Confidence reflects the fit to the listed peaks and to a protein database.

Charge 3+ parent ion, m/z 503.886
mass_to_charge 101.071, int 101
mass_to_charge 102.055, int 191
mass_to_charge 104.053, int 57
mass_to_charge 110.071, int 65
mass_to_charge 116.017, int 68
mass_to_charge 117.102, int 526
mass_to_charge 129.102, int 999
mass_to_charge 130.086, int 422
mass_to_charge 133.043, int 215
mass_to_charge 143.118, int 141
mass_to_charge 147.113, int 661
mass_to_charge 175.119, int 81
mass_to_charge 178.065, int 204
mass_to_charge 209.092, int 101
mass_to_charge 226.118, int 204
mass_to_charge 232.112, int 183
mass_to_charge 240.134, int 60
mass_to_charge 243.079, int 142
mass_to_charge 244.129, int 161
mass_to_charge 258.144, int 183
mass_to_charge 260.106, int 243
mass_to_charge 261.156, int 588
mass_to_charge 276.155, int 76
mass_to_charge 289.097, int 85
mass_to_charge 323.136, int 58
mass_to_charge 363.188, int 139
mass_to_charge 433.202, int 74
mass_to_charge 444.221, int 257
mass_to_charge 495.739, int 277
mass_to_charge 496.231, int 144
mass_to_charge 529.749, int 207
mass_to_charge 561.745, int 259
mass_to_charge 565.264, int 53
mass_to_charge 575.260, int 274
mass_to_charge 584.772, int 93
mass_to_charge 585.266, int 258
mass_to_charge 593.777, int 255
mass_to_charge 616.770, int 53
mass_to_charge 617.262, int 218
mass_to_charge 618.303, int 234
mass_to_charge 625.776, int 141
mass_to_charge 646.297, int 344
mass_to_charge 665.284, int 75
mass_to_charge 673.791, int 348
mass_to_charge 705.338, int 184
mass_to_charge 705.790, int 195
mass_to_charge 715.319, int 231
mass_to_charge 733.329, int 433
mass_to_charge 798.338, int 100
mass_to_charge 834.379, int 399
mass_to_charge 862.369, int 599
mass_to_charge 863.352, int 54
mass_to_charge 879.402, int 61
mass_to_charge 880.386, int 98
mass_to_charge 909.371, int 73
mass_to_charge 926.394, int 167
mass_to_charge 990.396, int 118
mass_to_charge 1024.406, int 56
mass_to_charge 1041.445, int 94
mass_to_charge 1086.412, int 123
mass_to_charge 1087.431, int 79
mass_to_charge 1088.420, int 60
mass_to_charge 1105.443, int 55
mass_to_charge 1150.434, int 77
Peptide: VC(cam)QGEREM(ox)AGDNK [secure]
Mods: carbamidomethylation on C2 and oxidation on M8; Calculated mass: 1508.6348 Da; Bond coverage: 6 of 12; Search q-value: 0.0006; From protein: Stress-70 protein, mitochondrial (Hspa9, P38647); Species: Mus musculus
Ions assigned: immonium Q = 101.07, immonium E = 102.06, immonium M = 104.05, y1-H2O = 129.10, y1-NH3 = 130.09, immonium C(cam) = 133.04, y1 = 147.11, a2 = 232.11, y2-NH3 = 244.13, b2 = 260.11, y2 = 261.16, y4 = 433.20, y10-CH4SO++ = 529.75, y10++ = 561.75, y11-CH4SO++ = 593.78, y11-H2O++ = 616.77, y11-NH3++ = 617.26, y11++ = 625.78, y12-CH4SO++ = 673.79, y12++ = 705.79
Likely also present: RASEMASEK, 2+, precursor 504.74. Ions: y2 = 276.16, y3 = 363.19, b4 = 444.22, y5 = 565.26, b5 = 575.26, b6 = 646.30, b7 = 733.33, b8 = 862.37

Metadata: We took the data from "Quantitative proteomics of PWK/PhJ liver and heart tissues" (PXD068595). Species sampled: Mus musculus. Sample details: strain: PWK/PhJ; material: heart. Enzyme: trypsin. Acquired on Orbitrap Exploris 480 with HCD.